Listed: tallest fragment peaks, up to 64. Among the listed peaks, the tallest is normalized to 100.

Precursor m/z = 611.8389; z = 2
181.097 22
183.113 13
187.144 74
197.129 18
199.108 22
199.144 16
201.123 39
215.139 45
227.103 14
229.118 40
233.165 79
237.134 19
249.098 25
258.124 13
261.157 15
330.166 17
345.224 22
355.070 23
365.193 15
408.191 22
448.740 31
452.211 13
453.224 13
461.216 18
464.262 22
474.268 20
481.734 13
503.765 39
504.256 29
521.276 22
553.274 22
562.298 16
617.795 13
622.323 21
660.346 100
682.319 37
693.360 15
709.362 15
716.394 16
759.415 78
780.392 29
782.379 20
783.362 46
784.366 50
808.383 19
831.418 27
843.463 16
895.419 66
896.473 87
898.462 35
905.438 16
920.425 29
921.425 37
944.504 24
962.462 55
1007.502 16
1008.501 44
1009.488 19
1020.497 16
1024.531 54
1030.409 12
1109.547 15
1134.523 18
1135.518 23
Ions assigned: y3 +AVR (345.224), y4 +E (474.268), y5 +W (660.346), y6 +V (759.415), y7 +H (896.473), y7(2+) (448.740), y8 +Q (1024.531), y9(2+) +V (562.298), b2 +VV (199.144), b4 +QH (464.262), y8-NH3 (1007.502), y8-H2O(2+) (503.765), y8-NH3(2+) (504.256), int(VQH) (365.193)
Rank 1: VVQHVWEAVR
Confidence: 0.99
Other contenders: none in contention
PTMs: none
Precursor mass error: +1.1 ppm
Bond coverage: 7 of 9
Taxon: Chlorobaculum tepidum
Observed mass: 1221.663 Da
Another precursor seems to contribute: ITIDSATLM(ox)NK (2+, m/z 611.82): b2 (215.139), y2 (261.157), y3 (408.191), y4 (521.276), y5 (622.323), y6 (693.360), y7 (780.392), y8 (895.419), y9 (1008.501), y10 (1109.547)

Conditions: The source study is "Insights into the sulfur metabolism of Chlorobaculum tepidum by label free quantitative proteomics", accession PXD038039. Sample source (organism): Chlorobaculum tepidum TLS. The sample: material: whole cell lysate; time: 20 hours post incubation. Enzymatic digestion was performed using trypsin. Which fragmentation method? HCD.